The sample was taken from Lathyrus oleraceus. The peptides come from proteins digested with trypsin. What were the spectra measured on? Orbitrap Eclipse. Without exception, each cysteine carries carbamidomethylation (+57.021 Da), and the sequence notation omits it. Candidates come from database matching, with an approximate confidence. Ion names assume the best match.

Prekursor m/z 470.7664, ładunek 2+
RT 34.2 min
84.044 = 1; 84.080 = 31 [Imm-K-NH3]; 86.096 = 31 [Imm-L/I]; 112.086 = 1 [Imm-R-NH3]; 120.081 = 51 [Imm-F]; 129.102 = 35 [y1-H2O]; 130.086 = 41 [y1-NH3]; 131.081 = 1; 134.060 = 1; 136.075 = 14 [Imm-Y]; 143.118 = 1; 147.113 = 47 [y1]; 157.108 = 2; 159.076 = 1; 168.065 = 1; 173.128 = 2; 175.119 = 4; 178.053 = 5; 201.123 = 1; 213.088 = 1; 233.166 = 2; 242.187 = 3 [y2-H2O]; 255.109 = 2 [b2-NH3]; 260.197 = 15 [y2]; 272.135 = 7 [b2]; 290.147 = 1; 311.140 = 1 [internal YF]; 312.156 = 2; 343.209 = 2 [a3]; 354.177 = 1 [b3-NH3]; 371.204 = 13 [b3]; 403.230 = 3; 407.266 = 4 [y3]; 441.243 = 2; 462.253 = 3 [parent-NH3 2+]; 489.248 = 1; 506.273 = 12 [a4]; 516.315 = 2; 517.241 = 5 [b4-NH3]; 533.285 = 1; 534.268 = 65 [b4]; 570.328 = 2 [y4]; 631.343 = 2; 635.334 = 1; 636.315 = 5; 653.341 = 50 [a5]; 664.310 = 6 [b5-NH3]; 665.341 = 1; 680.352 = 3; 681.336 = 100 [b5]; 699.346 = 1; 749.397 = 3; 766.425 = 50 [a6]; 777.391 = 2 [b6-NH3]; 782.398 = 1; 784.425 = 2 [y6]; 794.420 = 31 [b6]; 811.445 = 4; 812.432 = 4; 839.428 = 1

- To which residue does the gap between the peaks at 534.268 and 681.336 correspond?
  Here the gap is 147.068, a match for phenylalanine (F) with its residue mass of 147.068.

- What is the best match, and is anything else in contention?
  RDVYFLK 0.99

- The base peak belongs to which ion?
  The ion at m/z 681.336 is b5, corresponding to the first 5 residues (RDVYF), charge 1+.